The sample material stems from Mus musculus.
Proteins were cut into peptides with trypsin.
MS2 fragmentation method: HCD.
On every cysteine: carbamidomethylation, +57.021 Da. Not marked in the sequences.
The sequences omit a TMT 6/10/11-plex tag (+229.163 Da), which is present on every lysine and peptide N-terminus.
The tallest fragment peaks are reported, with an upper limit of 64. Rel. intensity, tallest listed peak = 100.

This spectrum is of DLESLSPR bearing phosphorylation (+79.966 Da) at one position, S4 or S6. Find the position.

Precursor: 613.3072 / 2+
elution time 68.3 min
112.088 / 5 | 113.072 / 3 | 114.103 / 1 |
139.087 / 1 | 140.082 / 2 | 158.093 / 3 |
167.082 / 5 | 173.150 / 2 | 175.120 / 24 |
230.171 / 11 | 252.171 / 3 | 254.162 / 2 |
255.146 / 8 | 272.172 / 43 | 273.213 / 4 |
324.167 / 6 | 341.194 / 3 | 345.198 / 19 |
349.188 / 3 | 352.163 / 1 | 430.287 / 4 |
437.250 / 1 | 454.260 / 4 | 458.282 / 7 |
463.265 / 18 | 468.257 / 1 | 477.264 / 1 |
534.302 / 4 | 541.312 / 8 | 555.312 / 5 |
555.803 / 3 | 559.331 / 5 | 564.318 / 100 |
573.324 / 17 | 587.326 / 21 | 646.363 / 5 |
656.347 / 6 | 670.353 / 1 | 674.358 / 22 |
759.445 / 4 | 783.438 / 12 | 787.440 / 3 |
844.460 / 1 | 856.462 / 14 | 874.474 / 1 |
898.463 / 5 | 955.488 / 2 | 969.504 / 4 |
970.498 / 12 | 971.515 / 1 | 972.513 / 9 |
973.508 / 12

The site is S6: DLESLS[+79.9663]PR. The modification must be on S6, not on S4, to fit b(4) at 674.358 and b(5) at 787.440.

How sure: very high, 99%
Marked peaks: 112.088 is imm R-NH3, 158.093 is y(1)-NH3, 175.120 is y(1), 230.171 is intact tag, 254.162 is y(2)-H2O, 255.146 is y(2)-NH3, 272.172 is y(2), 341.194 is y(3)-H3PO4, 345.198 is b(1), 430.287 is a(2), 458.282 is b(2), 541.312 is y(5)-H3PO4, 559.331 is a(3), 564.318 is p-H3PO4²⁺, 587.326 is b(3), 646.363 is a(4), 656.347 is b(4)-H2O, 670.353 is y(6)-H3PO4, 674.358 is b(4), 759.445 is a(5), 783.438 is y(7)-H3PO4, 787.440 is b(5), 856.462 is b(6)-H3PO4